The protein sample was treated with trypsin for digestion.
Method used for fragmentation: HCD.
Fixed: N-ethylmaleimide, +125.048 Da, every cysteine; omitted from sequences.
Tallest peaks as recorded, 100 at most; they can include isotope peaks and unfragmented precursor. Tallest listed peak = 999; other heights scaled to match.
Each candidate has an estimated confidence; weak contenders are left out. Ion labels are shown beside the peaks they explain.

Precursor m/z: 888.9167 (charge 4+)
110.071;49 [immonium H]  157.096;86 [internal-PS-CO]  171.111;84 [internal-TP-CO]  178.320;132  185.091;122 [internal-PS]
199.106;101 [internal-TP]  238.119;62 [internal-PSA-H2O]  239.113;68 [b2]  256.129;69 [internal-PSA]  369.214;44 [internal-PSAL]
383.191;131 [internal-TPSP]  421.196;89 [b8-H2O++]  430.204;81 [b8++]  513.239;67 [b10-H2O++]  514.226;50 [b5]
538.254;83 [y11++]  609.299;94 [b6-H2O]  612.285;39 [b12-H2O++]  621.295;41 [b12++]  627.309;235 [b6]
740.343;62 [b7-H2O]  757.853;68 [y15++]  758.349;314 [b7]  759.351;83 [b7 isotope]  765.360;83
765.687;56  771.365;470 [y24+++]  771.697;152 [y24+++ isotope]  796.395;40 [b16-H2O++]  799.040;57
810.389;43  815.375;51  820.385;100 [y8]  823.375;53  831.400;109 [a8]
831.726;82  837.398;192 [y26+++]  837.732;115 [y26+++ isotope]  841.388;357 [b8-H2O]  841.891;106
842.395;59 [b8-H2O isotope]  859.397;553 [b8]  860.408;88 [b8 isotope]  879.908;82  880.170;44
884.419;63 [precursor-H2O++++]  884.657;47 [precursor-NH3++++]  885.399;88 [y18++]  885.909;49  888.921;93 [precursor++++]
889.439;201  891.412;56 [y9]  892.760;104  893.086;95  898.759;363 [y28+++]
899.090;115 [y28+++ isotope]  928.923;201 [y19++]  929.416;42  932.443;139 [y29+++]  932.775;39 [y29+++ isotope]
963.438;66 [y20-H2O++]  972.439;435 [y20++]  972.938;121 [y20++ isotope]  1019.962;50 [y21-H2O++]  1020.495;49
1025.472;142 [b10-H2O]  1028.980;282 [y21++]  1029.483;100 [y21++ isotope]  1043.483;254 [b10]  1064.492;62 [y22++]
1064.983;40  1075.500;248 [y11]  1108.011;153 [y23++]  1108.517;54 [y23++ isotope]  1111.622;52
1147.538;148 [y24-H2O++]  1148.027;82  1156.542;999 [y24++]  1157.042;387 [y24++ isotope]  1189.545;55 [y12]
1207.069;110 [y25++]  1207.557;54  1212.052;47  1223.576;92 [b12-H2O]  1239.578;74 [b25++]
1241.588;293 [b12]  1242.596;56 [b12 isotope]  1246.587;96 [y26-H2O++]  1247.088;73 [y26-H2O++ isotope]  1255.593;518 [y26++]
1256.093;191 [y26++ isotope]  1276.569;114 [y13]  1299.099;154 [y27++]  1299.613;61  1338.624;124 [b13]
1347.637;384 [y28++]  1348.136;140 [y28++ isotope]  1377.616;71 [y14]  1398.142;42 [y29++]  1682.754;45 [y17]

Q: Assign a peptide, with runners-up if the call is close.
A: HTSSTLMTPSPTPSALSSSPAHTSNPSASSSSSHTK - 0.99